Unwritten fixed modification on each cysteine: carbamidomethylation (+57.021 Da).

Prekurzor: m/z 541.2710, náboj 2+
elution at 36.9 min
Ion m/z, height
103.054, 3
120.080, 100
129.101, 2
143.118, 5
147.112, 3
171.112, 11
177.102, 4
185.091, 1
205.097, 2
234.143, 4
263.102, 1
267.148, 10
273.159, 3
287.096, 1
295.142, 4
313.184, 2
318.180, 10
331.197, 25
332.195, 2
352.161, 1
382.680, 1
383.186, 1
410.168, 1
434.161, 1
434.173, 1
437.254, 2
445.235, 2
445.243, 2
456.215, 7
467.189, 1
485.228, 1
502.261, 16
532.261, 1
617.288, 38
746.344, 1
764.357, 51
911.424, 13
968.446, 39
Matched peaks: 147.112 y1, 234.143 y2, 331.197 y3, 445.243 y4, 502.261 y5, 617.288 y6, 764.357 y7, 382.680 y7^2, 911.424 y8, 456.215 y8^2, 968.446 y9, 171.112 b2, 318.180 b3, 129.101 y1-H2O, 313.184 y3-H2O, 746.344 y7-H2O, 143.118 a2, 532.261 parent-H2O^2, 177.102 internal GF-CO, 185.091 internal PS, 205.097 internal GF, 263.102 internal FD, 267.148 internal FF-CO, 287.096 internal DGN, 295.142 internal FF, 352.161 internal GFF, 410.168 internal FFD, 434.161 internal FDGN, 467.189 internal GFFD, 120.080 imm. F, 332.195 y3 iso1
Match: LGFFDGNPSK [99%]
Mods: none; Formula: C50H72N12O15; Calculated mass: 1080.5240 Da; Intensity explained: 96%; Bond coverage: 9 of 9

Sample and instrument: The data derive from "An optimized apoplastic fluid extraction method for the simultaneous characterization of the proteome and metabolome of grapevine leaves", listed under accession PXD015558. The biological source of the sample is Vitis vinifera. Experimental condition: material: leaf apoplastic fluid; extract: apoplastic proteins, methanol/ammonium acetate precipitated, in-gel trypsin digest. Peptides were produced with trypsin as the protease. Data acquired on TripleTOF 6600.